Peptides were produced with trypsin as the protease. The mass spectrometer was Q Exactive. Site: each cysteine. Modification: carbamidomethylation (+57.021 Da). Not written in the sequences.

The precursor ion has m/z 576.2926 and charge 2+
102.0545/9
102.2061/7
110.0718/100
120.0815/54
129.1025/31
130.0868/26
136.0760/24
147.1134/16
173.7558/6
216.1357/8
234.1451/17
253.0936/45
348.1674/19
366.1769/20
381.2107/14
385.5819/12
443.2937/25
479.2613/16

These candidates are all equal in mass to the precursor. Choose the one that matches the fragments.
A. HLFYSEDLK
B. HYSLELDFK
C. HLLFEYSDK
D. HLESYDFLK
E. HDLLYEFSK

Answer: E
In terms of matched b and y ions, the counts are 1 for A, 1 for B, 1 for C, 1 for D and 6 for E.

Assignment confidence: 99%
Ions assigned: y1+ = 147.1134; y2+ = 234.1451; y3+ = 381.2107; b2+ = 253.0936; b3+ = 366.1769; b4+ = 479.2613; y1-H2O+ = 129.1025; y1-NH3+ = 130.0868; y2-H2O+ = 216.1357; b3-H2O+ = 348.1674; immonium E = 102.0545; immonium H = 110.0718; immonium F = 120.0815; immonium Y = 136.0760